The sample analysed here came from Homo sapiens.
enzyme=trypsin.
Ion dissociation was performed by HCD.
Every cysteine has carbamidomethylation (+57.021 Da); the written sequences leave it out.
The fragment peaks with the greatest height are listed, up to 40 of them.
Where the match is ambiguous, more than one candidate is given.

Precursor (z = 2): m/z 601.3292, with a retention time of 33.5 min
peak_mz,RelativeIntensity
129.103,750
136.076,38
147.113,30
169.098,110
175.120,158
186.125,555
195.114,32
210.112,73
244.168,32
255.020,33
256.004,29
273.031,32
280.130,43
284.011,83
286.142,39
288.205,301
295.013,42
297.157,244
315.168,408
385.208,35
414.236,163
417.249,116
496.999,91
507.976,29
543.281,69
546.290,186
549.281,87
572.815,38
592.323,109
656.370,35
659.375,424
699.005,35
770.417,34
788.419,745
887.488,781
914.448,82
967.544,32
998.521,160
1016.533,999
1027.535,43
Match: GKEVELEEIR
Estimated confidence: very strong
Formula: C51H88N14O19; Calculated monoisotopic mass: 1200.6350 Da; Bonds covered: 9 of 9; Protein: Leucine-rich repeat and coiled-coil domain-containing protein 1 (LRRCC1, Q9C099); Precursor neutral mass: 1200.644 Da; Order not fixed by the main ion series: none
Fragment ions: y8 = 1016.533, y7 = 887.488, y6 = 788.419, b2 = 186.125, y5 = 659.375, b3 = 315.168, y2 = 288.205, b3-H2O = 297.157, y4 = 546.290, b4 = 414.236, y8-H2O = 998.521, y1 = 175.120, y3 = 417.249, b2-NH3 = 169.098, prec-H2O++ = 592.323, b8 = 914.448, b5 = 543.281, b9 = 1027.535, y9++ = 572.815, b6 = 656.370, y6-H2O = 770.417